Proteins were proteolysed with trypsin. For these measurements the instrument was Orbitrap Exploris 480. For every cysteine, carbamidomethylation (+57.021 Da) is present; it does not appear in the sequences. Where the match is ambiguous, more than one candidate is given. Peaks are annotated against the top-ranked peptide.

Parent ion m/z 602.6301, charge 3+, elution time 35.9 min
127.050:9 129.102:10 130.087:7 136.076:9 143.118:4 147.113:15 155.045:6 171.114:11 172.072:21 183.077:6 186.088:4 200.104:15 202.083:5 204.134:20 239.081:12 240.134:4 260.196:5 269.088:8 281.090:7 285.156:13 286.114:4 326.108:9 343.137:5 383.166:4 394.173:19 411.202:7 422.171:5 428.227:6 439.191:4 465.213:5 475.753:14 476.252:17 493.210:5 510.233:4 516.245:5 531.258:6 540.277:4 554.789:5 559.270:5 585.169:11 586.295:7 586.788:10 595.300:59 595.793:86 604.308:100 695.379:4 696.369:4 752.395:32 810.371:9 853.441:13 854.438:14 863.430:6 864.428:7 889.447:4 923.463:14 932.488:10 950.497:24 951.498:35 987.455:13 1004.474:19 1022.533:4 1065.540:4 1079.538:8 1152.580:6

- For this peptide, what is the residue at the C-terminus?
  The residue is lysine (K).

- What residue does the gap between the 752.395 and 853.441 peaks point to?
  The residue mass of threonine (T) is 101.048, which matches the gap of 101.046.

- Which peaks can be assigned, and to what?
  y(1)	147.113
y(2)	260.196
y(6)	695.379
y(7)	752.395
y(8)	853.441
y(9)	950.497
y(9)^2	475.753
b(2)	172.072
b(3)	286.114
b(4)	343.137
y(1)-H2O	129.102
y(1)-NH3	130.087
y(9)-H2O	932.488
b(2)-NH3	155.045
b(3)-NH3	269.088
b(4)-NH3	326.108
b(5)-NH3	439.191
b(6)-NH3	510.233
GGS internal	202.083
NGI internal	285.156
immonium Y	136.076

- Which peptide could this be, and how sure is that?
  GNNGIAQSNPTGGSQYLK
How sure: firm
Other contenders: none in contention